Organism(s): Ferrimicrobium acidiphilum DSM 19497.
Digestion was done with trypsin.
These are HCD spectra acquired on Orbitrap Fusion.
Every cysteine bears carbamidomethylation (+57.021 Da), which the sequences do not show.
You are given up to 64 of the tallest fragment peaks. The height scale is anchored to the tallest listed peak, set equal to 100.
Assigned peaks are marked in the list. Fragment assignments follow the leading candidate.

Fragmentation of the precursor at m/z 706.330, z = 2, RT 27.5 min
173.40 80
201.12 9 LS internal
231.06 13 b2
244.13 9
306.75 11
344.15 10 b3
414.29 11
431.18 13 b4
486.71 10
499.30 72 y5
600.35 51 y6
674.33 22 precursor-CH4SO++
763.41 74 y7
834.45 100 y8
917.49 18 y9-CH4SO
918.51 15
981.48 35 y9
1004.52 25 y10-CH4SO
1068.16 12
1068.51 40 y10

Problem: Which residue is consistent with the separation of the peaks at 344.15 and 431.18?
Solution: With a residue mass of 87.03, serine (S) matches the gap of 87.03.

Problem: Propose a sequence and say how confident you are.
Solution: DDLSM[Oxidation]AYTPGVAR (prob. 99%)